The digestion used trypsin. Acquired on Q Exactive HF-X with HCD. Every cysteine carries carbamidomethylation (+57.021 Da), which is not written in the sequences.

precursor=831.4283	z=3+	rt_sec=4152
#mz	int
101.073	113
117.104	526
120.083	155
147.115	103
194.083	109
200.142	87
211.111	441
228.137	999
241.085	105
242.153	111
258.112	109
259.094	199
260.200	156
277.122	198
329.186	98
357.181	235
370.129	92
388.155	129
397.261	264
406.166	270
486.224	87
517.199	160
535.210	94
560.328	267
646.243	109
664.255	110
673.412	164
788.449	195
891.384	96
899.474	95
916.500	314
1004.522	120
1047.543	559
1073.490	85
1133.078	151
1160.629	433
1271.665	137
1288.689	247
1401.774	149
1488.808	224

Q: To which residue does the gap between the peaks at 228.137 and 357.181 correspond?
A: The spacing comes out at 129.044. That corresponds to glutamate (E), residue mass 129.043.

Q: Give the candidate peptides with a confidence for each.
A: VQEEFEELSLQLMQDIYHLK, 0.99

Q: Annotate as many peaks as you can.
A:
| m/z | ion |
|---|---|
| 228.137 | b2 |
| 1047.543 | y8 |
| 211.111 | b2-17 |
| 1160.629 | y9 |
| 916.500 | y7 |
| 406.166 | EEF internal |
| 560.328 | y4 |
| 397.261 | y3 |
| 1288.689 | y10 |
| 357.181 | b3 |
| 1488.808 | y12 |
| 259.094 | EE internal |
| 277.122 | EF internal |
| 673.412 | y5 |
| 260.200 | y2 |
| 120.083 | imm. F |
| 1133.078 | y18(2+) |
| 1401.774 | y11 |
| 1271.665 | y10-17 |
| 388.155 | EEF-18 internal |
| 101.073 | imm. Q |
| 242.153 | LQ internal |
| 258.112 | QE internal |
| 241.085 | EE-18 internal |
| 147.115 | y1 |
| 329.186 | a3 |
| 891.384 | b7 |
| 899.474 | y7-17 |
| 535.210 | EEFE internal |
| 486.224 | b4 |
| 200.142 | a2 |
| 1073.490 | b9-18 |

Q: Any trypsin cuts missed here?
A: No site was missed.

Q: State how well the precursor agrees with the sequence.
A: m/z calculated: 831.4174. Resulting error: +13.1 ppm.

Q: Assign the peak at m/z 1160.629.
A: m/z 1160.629 represents y9, namely the last 9 residues (LMQDIYHLK), charge 1+.

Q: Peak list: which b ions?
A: b2, b3, b4 and b7.